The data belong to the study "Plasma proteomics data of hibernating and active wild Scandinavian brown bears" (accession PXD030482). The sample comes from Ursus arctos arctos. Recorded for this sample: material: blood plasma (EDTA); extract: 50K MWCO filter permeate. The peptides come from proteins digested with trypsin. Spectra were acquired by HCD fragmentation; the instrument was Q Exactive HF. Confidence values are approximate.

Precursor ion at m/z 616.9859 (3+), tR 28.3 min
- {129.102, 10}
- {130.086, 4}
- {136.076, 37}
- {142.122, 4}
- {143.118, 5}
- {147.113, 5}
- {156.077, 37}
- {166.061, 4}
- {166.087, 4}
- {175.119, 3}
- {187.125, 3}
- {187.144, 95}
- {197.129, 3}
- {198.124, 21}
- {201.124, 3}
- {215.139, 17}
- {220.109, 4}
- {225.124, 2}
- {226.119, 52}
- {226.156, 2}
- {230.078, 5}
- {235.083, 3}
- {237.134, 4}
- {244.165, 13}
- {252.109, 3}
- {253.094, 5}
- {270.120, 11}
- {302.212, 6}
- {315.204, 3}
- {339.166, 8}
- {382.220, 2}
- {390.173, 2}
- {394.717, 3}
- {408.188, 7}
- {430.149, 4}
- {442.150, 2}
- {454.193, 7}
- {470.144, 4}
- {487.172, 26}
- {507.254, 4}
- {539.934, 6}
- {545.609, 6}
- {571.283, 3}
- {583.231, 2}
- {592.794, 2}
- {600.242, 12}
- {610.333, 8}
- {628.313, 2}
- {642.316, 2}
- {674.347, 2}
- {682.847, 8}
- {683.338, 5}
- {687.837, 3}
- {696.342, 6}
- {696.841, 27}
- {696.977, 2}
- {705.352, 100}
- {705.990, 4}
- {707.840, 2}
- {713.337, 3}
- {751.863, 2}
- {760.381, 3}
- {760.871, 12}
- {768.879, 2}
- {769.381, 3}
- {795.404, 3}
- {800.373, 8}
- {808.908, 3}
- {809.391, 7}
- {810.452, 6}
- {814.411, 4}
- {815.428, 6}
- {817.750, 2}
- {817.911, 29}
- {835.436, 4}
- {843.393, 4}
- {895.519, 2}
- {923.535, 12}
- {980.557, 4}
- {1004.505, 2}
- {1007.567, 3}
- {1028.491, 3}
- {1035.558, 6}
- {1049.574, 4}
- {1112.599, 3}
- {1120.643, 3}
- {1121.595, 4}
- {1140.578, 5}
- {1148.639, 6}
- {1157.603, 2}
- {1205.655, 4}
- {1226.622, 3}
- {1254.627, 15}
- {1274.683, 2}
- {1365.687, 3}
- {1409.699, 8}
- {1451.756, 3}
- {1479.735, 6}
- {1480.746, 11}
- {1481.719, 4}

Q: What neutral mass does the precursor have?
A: M = (m/z − 1.00728) × 3 = 1847.936 Da.

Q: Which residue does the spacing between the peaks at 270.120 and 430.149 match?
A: Gap: 160.029 | Match: cysteine (C) with carbamidomethylation | Residue mass: 160.031

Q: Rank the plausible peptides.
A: TLPQPQRVESLLGC(+57.02)NH
Estimated probability: 0.99

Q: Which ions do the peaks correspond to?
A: 705.352 y12^2, 187.144 a2, 226.119 internal PQ, 156.077 y1, 817.911 y14^2, 696.841 y12-17^2, 487.172 y4, 198.124 internal PQ-28, 215.139 b2, 760.871 y13-17^2, 270.120 y2, 1409.699 y12, 800.373 y7, 610.333 internal PQRVE, 809.391 y14-17^2, 696.342 y12-18^2, 545.609 y14^3, 253.094 y2-17, 430.149 y3, 470.144 y4-17, 1049.574 b9, 760.381 y13-18^2, 808.908 y14-18^2, 769.381 y13^2, 201.124 internal SL, 197.129 b2-18, 252.109 y2-18, 713.337 y6, 1028.491 y9, 592.794 y10^2, 382.220 internal PQR, 583.231 y5-17